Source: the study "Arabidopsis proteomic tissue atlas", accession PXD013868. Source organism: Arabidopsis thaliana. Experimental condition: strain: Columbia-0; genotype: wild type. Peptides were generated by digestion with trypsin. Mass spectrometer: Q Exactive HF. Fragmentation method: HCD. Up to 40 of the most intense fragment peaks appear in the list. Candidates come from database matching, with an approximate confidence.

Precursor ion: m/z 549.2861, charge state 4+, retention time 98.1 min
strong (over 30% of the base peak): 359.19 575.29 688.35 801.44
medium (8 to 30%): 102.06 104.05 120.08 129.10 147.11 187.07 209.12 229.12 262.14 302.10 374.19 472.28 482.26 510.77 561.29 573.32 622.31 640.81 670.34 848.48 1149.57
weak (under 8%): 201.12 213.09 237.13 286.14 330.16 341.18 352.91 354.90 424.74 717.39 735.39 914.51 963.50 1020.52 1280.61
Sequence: VHHFTLLDGEMIIDTLPDK 99%
Molecular formula: C99H156N24O30S
Calculated mass: 2193.1140 Da
Bonds covered: 16 of 18
Identified fragments: immonium E = 102.06; immonium M = 104.05; immonium F = 120.08; y1-H2O = 129.10; y1 = 147.11; int(GE) = 187.07; int(LD-CO) = 201.12; int(PD) = 213.09; int(LD) = 229.12; b2 = 237.13; y2 = 262.14; int(LDG) = 286.14; int(IDT) = 330.16; y3-H2O = 341.18; y3 = 359.19; b3 = 374.19; b7++ = 424.74; y4 = 472.28; b8++ = 482.26; b9++ = 510.77; y5 = 573.32; b10++ = 575.29; b5 = 622.31; b11++ = 640.81; y6-H2O = 670.34; y6 = 688.35; b6-H2O = 717.39; b6 = 735.39; y7 = 801.44; b7 = 848.48; b8 = 963.50; b9 = 1020.52; b10 = 1149.57; b11 = 1280.61